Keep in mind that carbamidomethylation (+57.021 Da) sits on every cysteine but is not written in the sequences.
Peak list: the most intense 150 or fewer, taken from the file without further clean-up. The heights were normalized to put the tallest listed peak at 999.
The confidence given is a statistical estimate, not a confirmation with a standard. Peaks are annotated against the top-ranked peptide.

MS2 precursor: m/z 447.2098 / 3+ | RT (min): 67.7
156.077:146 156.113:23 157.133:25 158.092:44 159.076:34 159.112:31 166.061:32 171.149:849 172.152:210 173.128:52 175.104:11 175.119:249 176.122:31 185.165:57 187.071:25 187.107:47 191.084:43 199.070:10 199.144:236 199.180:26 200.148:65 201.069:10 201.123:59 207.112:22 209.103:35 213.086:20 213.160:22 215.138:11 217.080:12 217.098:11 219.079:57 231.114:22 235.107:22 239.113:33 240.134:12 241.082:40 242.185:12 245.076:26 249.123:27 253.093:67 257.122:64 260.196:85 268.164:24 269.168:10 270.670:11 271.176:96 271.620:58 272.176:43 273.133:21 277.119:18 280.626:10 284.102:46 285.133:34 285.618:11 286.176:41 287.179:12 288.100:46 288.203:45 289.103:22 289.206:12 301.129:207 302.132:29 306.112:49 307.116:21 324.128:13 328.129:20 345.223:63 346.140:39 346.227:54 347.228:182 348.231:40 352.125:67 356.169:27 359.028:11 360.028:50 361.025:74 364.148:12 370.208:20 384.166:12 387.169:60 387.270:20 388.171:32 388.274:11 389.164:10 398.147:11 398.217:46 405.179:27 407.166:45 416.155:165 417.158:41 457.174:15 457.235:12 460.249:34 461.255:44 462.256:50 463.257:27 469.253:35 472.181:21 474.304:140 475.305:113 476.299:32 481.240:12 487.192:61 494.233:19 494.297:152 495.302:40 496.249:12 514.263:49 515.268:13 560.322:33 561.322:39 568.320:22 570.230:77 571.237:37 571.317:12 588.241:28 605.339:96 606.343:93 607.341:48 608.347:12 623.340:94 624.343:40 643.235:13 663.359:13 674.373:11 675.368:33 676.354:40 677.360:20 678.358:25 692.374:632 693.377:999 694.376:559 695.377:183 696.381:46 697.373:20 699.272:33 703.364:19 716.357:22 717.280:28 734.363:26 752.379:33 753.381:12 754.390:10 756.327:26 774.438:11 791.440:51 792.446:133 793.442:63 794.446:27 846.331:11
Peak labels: {"260.196": "y2+", "347.228": "y3+", "494.297": "y4+", "623.340": "y5+", "752.379": "y6+", "301.129": "b2+", "416.155": "b3+", "487.192": "b4+", "588.241": "b5+", "717.280": "b6+", "846.331": "b7+", "242.185": "y2-H2O+", "734.363": "y6-H2O+", "398.147": "b3-H2O+", "570.230": "b5-H2O+", "285.618": "b5-H2O++", "699.272": "b6-H2O+", "273.133": "a2+", "302.132": "b2+ 13C", "348.231": "y3+ 13C", "417.158": "b3+ 13C", "495.302": "y4+ 13C", "571.237": "b5-H2O+ 13C", "624.343": "y5+ 13C", "753.381": "y6+ 13C", "754.390": "y6+ 13C2"}
Matches:
  YHDATEEFSLK, probability 0.99
Calculated monoisotopic mass: 1338.6092 Da; Intensity explained: 16%; Cleavages seen: 8 of 10; Taxon: Ruegeria pomeroyi; Measured neutral mass: 1338.608 Da; Residues whose order the peaks leave open: Y1-H2, L10-K11
Apparently also in the isolation window: VVSMSVIR, charge 2, m/z 445.76; its peaks: y1+ 175.119, b2+ 199.144, b3+ 286.176, y2+ 288.203, y3+ 387.270, y4+ 474.304, y5+ 605.339, y6+ 692.374, y7+ 791.440

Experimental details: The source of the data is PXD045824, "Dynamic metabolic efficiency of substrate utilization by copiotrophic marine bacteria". Species listed for the study: Alteromonas macleodii and Ruegeria pomeroyi DSS-3. Sample conditions: strain: DSS-3; material: cells; medium: acetate. The peptides come from proteins digested with trypsin. MS used: Orbitrap Fusion.